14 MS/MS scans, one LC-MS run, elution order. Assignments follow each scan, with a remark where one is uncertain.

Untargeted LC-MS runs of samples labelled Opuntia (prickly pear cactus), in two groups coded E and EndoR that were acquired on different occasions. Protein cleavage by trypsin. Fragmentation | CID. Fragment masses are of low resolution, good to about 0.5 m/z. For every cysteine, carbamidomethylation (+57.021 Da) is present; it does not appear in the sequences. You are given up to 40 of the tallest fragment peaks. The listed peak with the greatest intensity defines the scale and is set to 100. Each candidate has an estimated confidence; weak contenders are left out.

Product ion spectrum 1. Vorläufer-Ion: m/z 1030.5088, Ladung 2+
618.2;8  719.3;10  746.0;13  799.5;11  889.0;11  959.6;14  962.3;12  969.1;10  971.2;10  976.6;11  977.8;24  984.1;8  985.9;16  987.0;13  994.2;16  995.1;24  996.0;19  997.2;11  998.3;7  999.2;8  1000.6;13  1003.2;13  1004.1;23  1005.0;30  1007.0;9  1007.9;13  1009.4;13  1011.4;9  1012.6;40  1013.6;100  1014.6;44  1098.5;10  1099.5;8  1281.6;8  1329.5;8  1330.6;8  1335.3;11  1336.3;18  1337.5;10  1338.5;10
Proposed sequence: ILTAVVQGMNANETNN(deam)DVR, probability 25%; alternatively ILTAVVQGMNANETN(deam)NDVR, probability 25%
Peak annotations (best match): 618.2 -> y5, 719.3 -> y6, 962.3 -> y8, 1009.4 -> b10-H2O, 1098.5 -> b11, 1099.5 -> b11 iso1, 1335.3 -> y12

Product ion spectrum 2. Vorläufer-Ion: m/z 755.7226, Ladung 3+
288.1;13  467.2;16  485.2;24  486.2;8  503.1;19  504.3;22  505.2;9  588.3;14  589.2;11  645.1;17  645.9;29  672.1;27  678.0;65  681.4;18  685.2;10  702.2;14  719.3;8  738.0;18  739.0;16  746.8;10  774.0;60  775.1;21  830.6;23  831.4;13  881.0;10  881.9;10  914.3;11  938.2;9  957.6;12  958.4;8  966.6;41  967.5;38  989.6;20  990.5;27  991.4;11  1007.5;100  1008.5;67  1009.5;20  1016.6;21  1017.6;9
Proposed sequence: AYVGNTIGQAN(deam)GVYDKPLDLR, probability 85%
Error: +1.0 ppm
Peak annotations: 288.1 -> y2, 588.3 -> y10++ or b6-H2O, 645.9 -> y11++, 678.0 -> y19+++, 681.4 -> y12++, 719.3 -> b7, 774.0 -> y14++, 830.6 -> y15++, 881.0 -> y16++, 938.2 -> y17++, 966.6 -> y18++, 989.6 -> b19++

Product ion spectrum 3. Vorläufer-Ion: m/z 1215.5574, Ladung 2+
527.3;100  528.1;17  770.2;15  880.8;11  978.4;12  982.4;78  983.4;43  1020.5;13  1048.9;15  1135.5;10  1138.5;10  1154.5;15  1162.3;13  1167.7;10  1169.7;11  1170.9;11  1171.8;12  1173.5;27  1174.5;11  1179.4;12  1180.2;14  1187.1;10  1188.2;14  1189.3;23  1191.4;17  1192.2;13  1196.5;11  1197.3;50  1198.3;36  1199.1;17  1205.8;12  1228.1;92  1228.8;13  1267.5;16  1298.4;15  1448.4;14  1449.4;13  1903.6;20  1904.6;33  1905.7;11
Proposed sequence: IYDYDTYNDLGDPDKDPALAR, probability 90%
Error: -0.8 ppm
Peak annotations: 527.3 -> y5, 528.1 -> y5 iso1, 770.2 -> y7, 880.8 -> y16++, 982.4 -> y9, 983.4 -> y9 iso1, 1135.5 -> a9, 1154.5 -> y11, 1267.5 -> y12, 1448.4 -> b12, 1449.4 -> b12 iso1, 1903.6 -> b16

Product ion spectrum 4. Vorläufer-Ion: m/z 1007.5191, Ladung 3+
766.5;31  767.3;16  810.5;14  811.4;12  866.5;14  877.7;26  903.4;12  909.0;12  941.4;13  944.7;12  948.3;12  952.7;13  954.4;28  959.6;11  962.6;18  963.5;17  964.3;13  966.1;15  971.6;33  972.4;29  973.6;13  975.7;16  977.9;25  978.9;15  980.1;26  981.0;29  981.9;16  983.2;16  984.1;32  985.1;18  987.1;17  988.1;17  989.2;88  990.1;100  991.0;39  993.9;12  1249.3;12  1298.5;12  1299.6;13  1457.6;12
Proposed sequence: KASHVALECTLQSHPNMVILGEEVAASK selected as M+1, probability 60%
Peak annotations: 903.4 -> y9, 1249.3 -> y23++, 1298.5 -> y24++, 1457.6 -> y14

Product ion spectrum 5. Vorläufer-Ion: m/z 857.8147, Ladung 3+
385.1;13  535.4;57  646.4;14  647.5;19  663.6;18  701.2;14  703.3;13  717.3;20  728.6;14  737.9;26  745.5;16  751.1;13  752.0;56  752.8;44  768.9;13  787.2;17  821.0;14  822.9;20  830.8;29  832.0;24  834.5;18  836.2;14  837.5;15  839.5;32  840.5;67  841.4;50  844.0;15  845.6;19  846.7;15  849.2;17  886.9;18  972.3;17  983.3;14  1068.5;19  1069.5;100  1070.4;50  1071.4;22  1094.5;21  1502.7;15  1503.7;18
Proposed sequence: PKPIPIGPPPPPSGGLPGTLNSDLPR, probability 90%
Error: +0.1 ppm
Peak annotations: 385.1 -> y3, 535.4 -> y10++, 646.4 -> b6, 701.2 -> y6, 703.3 -> b7, 752.0 -> b16++, 886.9 -> y18++, 972.3 -> y9, 1068.5 -> y22++, 1069.5 -> y10, 1070.4 -> y10 iso1, 1094.5 -> b23++, 1502.7 -> b16, 1503.7 -> b16 iso1

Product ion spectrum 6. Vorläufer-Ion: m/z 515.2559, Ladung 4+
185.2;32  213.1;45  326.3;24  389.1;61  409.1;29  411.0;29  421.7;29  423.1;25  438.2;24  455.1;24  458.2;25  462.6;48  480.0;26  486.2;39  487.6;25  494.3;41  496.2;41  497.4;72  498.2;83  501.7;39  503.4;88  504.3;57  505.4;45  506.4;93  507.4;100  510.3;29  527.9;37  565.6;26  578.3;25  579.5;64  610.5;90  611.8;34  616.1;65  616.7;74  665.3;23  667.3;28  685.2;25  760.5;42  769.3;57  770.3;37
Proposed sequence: unknown

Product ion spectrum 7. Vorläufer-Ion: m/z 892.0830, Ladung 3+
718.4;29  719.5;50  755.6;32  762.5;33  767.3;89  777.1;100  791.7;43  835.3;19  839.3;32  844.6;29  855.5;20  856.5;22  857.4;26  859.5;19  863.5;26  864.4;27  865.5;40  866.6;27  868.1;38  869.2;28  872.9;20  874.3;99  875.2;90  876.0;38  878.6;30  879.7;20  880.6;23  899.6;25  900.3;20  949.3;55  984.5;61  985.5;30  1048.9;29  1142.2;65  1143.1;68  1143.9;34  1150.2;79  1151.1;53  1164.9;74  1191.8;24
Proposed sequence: QYVWEAVADSSSYAIREETDPEK selected as M+1, probability 99%
Peak annotations: 719.5 -> y12++, 777.1 -> b6, 899.6 -> y16++, 949.3 -> y17++, 984.5 -> y18++, 1048.9 -> y19++, 1142.2 -> y20++, 1191.8 -> y21++

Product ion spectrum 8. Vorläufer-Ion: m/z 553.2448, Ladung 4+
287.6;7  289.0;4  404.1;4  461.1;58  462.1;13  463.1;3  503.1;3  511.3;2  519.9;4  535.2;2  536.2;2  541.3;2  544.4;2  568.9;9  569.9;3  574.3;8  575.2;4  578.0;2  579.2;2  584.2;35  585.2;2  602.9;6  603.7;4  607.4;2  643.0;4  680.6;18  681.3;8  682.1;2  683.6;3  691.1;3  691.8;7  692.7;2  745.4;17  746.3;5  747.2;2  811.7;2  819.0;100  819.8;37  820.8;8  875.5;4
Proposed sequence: AM(ox)SREEQQSSGRTGNNN(deam)GGGR, probability 35%; alternatively AM(ox)SREEQQSSGRTGN(deam)NNGGGR, probability 10%
Peak annotations (best match): 289.0 -> y3, 461.1 -> y5, 574.3 -> y12++

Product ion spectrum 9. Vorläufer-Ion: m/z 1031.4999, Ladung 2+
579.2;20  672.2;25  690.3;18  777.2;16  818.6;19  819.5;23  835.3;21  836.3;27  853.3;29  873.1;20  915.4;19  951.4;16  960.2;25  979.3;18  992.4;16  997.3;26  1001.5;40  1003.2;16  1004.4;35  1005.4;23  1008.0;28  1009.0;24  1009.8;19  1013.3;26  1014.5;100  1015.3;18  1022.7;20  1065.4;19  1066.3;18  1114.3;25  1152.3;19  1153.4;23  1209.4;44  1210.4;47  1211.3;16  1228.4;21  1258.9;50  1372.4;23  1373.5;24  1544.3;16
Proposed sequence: GALLYTAYGSNGQ(deam)WGLFDK, probability 50%; alternatively GALLYTAYGSN(deam)GQWGLFDK, probability 35%
Peak annotations (best match): 579.2 -> y5, 672.2 -> b7-H2O, 690.3 -> b7, 835.3 -> b8-H2O, 853.3 -> b8, 951.4 -> y8, 979.3 -> b10-H2O, 997.3 -> b10, 1022.7 -> precursor-H2O++, 1065.4 -> y9, 1209.4 -> y11, 1372.4 -> y12, 1373.5 -> y12 iso1

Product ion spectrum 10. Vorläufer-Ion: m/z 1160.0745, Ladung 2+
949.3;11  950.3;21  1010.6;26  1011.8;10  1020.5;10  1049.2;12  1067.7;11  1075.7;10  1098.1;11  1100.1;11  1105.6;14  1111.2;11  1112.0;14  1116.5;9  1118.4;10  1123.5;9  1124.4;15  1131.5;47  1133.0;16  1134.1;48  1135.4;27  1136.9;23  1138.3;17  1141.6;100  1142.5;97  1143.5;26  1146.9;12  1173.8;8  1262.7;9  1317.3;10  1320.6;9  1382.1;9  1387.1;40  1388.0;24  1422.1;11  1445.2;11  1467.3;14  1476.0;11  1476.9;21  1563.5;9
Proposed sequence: LAGGCPSIADQLSVDAFLEQAR selected as M+1, probability 30%; alternatively LAGGCPSIADQLSVDAFLEQ(deam)AR, probability 5%
Peak annotations (best match): 949.3 -> y8, 1010.6 -> y18++, 1067.7 -> y20++, 1135.4 -> y10

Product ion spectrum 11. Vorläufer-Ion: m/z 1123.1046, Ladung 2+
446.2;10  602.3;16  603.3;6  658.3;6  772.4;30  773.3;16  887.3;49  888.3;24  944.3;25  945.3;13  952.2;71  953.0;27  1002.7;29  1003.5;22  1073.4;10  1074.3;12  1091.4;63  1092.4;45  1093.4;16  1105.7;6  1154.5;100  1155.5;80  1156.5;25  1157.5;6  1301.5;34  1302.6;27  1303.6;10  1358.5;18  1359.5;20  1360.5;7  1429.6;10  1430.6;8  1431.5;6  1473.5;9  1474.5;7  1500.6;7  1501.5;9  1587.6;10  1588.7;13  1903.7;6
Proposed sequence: AAVTPAFSAQFPGLN(deam)GLGVSLAR, probability 95%
Error: +1.9 ppm
Peak annotations: 446.2 -> y4, 602.3 -> y6, 603.3 -> y6 iso1, 658.3 -> b7, 772.4 -> y8, 773.3 -> y8 iso1, 887.3 -> y9, 888.3 -> y9 iso1, 944.3 -> b10, 945.3 -> b10 iso1, 952.2 -> y19++, 1002.7 -> y20++, 1073.4 -> b11-H2O, 1074.3 -> b11-NH3, 1091.4 -> b11, 1092.4 -> b11 iso1, 1154.5 -> y12, 1155.5 -> y12 iso1, 1301.5 -> y13, 1302.6 -> y13 iso1, 1358.5 -> b14, 1429.6 -> y14, 1430.6 -> y14 iso1, 1473.5 -> b15, 1474.5 -> b15 iso1, 1500.6 -> y15, 1587.6 -> y16

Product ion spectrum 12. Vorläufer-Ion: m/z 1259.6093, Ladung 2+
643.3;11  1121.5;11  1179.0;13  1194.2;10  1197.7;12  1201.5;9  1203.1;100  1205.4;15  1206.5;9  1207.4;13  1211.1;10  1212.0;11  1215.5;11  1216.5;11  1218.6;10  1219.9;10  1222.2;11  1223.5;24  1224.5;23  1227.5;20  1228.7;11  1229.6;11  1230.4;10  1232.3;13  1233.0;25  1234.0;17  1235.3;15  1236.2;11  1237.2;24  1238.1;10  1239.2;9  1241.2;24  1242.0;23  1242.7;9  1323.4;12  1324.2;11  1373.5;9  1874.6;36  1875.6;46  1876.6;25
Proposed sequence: unassigned

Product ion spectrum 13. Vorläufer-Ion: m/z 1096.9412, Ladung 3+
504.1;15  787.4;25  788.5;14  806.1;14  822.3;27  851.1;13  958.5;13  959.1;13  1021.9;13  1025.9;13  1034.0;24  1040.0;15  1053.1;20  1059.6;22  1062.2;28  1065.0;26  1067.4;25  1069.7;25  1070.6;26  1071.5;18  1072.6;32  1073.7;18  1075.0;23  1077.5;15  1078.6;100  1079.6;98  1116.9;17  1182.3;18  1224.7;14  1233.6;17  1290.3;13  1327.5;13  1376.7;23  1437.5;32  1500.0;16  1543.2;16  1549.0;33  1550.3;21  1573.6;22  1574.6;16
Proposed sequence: KALNYQVANIIASSIQPLQNLSVLNYVEGK selected as M+1, probability 60%
Peak annotations: 787.4 -> y14++, 822.3 -> y7, 1224.7 -> b23-H2O++, 1233.6 -> b23++, 1290.3 -> b24++, 1543.2 -> b28++, 1573.6 -> y14, 1574.6 -> y14 iso1

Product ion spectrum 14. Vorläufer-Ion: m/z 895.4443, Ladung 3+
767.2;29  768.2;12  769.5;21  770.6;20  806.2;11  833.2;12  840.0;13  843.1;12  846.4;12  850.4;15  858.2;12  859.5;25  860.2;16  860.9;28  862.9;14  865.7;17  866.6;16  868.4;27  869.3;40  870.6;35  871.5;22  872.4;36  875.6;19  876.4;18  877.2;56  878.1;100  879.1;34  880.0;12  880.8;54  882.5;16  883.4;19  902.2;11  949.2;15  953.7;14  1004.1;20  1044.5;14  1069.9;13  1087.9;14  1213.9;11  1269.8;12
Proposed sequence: ENSTAGIDVITGTVGDMAALGISESFK selected as M+1, probability 60%
Peak annotations: 880.8 -> y8